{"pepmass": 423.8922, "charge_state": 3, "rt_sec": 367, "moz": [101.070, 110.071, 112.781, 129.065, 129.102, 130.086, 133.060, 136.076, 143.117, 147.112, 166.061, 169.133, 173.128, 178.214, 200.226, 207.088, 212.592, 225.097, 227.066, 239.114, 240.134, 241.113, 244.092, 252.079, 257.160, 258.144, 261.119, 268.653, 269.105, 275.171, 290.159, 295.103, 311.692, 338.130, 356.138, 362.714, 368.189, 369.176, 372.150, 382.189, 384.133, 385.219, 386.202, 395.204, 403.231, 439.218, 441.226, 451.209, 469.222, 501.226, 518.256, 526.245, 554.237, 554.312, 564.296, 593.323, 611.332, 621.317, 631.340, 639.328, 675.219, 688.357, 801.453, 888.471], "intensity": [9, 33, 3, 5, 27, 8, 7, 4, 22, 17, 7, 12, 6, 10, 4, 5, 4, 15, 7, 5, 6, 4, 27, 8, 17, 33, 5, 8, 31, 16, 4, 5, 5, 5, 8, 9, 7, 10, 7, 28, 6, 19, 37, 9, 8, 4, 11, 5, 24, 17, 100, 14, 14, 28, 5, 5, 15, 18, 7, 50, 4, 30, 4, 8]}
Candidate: LMHSLGIDQQK (prob. 99%)
PTMs: none; Molecular formula: C54H92N16O17S; Explained intensity: 73%; Bonds covered: 8 of 10; Measured neutral mass: 1268.655 Da
What each peak is: y1 at 147.112; y2 at 275.171; y3 at 403.231; y4 at 518.256; y5 at 631.340; y6 at 688.357; y7 at 801.453; y8 at 888.471; b3 at 382.189; b4 at 469.222; b6 at 639.328; y1-H2O at 129.102; y1-NH3 at 130.086; y2-H2O at 257.160; y2-NH3 at 258.144; y3-H2O at 385.219; y3-NH3 at 386.202; y4-NH3 at 501.226; b4-H2O at 451.209; b5-H2O at 564.296; b6-H2O at 621.317; a4 at 441.226; a6 at 611.332; int HS-H2O at 207.088; int HS at 225.097; int MH-CO at 241.113; int DQ at 244.092; int MH at 269.105; int MHS-H2O at 338.130; int MHS at 356.138; int DQQ at 372.150; int HSLG at 395.204; imm Q at 101.070; imm H at 110.071

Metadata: The digestion used trypsin. The mass spectrometer was Orbitrap Fusion Lumos.